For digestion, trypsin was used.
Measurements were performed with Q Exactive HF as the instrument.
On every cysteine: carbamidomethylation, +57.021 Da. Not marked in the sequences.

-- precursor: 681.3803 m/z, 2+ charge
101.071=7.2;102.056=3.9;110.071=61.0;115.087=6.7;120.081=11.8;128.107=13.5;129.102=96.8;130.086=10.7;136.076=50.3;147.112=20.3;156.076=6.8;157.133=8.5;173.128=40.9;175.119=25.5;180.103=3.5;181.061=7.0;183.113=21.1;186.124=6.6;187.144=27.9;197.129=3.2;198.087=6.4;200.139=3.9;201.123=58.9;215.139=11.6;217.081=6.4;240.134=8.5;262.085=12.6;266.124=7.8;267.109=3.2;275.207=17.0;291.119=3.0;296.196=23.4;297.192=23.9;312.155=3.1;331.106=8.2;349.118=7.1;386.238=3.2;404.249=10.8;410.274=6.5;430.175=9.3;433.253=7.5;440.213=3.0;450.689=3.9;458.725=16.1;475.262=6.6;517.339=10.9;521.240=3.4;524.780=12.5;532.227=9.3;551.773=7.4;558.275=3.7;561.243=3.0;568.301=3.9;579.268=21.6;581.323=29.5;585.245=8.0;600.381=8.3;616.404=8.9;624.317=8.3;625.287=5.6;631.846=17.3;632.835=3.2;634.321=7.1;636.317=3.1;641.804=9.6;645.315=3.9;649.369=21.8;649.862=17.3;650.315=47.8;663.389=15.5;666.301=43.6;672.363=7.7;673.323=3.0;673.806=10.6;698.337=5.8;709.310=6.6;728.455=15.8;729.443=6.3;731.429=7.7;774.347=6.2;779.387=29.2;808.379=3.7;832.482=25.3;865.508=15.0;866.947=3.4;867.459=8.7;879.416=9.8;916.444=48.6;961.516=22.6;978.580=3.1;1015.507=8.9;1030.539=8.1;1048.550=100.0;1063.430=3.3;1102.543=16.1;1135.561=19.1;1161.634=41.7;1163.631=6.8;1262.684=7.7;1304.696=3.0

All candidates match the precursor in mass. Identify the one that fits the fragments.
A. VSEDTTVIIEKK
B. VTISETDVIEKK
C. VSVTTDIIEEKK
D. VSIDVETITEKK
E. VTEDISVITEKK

B (VTISETDVIEKK). Matched fragment ions of the b and y series: 7 for A, 15 for B, 5 for C, 5 for D and 10 for E.

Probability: 0.99
Interpreted peaks:
102.056	imm E
129.102	y1-18
130.086	y1-17
147.112	y1
173.128	a2
183.113	b2-18
201.123	b2
275.207	y2
296.196	b3-18
386.238	y3-18
404.249	y3
517.339	y4
524.780	y9(2+)
581.323	y10(2+)
616.404	y5
631.846	y11(2+)
731.429	y6
832.482	y7
961.516	y8
1030.539	y9-18
1048.550	y9
1161.634	y10
1262.684	y11
Apparently also in the isolation window: NM[Oxidation]SVHLSPCFR (2+), giving y1 175.119, b2 262.085, b3 349.118, y4 579.268, b5 585.245, y5 666.301, y6 779.387, y7 916.444, y8 1015.507, y9 1102.543